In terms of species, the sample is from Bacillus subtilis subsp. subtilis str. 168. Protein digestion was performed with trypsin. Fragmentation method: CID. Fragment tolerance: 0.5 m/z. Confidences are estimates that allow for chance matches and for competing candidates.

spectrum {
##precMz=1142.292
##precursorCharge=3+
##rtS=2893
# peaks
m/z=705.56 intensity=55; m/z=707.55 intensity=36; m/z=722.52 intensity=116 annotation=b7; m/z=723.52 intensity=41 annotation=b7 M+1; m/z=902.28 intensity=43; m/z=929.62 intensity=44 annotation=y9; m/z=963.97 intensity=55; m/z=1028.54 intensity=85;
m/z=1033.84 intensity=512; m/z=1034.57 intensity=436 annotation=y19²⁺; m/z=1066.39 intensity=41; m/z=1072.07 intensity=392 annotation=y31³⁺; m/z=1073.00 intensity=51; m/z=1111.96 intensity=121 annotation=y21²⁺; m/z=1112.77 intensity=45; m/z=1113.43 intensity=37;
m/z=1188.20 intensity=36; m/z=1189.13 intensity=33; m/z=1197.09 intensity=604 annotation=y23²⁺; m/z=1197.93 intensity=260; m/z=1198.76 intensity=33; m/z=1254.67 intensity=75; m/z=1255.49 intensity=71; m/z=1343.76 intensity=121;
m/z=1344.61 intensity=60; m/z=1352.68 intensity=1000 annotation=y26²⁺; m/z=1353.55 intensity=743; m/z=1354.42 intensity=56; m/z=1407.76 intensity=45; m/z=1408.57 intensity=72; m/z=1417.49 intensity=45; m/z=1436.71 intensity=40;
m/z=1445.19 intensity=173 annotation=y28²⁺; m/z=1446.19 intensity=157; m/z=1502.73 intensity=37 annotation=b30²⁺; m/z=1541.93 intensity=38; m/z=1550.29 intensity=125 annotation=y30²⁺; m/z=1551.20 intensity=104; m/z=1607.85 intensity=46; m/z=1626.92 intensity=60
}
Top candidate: IVNPLGQPVDGLGPILTSKTRPIESPAPGVMDR (90%)
Chemical formula: C151H254N42O46S | Explained intensity: 50% | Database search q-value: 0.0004 | Source protein: ATP synthase subunit alpha (atpA, P37808) | Neutral mass: 3423.854 Da